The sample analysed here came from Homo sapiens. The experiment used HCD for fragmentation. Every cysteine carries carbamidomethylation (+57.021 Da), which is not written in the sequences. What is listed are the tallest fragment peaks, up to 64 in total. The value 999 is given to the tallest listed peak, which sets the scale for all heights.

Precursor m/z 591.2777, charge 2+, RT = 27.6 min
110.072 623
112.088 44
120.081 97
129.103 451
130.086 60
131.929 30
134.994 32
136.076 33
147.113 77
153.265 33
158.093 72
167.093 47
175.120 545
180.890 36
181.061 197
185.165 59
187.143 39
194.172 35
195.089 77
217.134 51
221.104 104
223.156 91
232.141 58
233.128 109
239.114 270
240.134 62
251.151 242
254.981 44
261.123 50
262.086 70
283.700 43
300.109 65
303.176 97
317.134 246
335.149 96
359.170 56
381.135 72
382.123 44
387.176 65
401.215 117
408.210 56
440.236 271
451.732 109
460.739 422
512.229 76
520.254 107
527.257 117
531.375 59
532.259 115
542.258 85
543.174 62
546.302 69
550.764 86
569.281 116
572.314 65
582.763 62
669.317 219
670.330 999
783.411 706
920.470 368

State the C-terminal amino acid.
Arginine [R].

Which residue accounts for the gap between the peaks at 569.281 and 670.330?
Peak-to-peak difference 101.049; matches threonine (T), residue mass 101.048.

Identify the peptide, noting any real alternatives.
NM(ox)HLTEHQR
Certainty: firm, 99%

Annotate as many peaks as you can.
| m/z | ion |
|---|---|
| 110.07 | H immonium |
| 112.09 | R-NH3 immonium |
| 158.09 | y1-NH3 |
| 175.12 | y1 |
| 223.16 | int. HL-CO |
| 251.15 | int. HL |
| 262.09 | b2 |
| 303.18 | y2 |
| 335.15 | b3-CH4SO |
| 381.14 | b3-H2O |
| 382.12 | b3-NH3 |
| 440.24 | y3 |
| 451.73 | y7-H2O^2 |
| 460.74 | y7^2 |
| 512.23 | b4 |
| 569.28 | y4 |
| 582.76 | prec-NH3^2 |
| 670.33 | y5 |
| 783.41 | y6 |
| 920.47 | y7 |

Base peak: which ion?
Assignment for m/z 670.330: y5, i.e. the last 5 residues (TEHQR), charge 1+.

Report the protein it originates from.
Endothelial zinc finger protein induced by tumor necrosis factor alpha (ZNF71, Q9NQZ8), residues 282 to 290.

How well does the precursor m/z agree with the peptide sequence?
The theoretical m/z is 591.2776, which gives an error of +0.1 ppm.

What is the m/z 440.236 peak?
m/z 440.236 is due to y3, that is, the last 3 residues (HQR), charge 1+.